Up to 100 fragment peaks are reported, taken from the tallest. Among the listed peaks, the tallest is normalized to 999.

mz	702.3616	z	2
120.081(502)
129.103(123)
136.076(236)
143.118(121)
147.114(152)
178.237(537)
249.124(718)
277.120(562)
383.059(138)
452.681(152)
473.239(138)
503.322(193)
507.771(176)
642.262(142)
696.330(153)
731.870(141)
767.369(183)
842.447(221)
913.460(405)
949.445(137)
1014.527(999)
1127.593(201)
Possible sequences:
1. EFITADSHALATK	99%
Modifications: none
Calculated monoisotopic mass: 1402.7092 Da
Mass error: -0.4 ppm
Share of listed intensity explained: 69%
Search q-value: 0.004
Source protein: Uncharacterized protein LOC113508942 isoform X1 (LOC113508942, A0A7E5X5Q3)
Residues: 1148-1160
Species: Trichoplusia ni
Neutral mass: 1402.709 Da
Peptide ends: one end was not made by the enzyme
Peaks accounted for: F immonium (120.081), y1-H2O (129.103), y1 (147.114), a2 (249.124), b2 (277.120), b4-H2O (473.239), y5 (503.322), y10++ (507.771), y8 (842.447), y9 (913.460), y10 (1014.527), y11 (1127.593)

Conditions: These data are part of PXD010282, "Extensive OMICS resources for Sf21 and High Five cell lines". The study covers Spodoptera frugiperda and Trichoplusia ni. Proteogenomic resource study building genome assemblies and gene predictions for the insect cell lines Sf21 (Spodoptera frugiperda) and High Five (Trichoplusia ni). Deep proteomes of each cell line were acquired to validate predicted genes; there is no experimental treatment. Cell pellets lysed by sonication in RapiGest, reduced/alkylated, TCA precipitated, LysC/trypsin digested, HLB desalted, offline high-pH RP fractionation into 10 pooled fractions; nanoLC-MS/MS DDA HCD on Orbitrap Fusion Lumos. Conditions of this sample: strain: High Five; material: cells; extract: tryptic peptides, high pH reversed-phase prefractionated; method: MaxQuant Andromeda peak list, HCD FTMS. Proteins were subjected to digestion with trypsin. Multiply charged fragments may be listed at their singly charged m/z, since the data were charge-deconvoluted.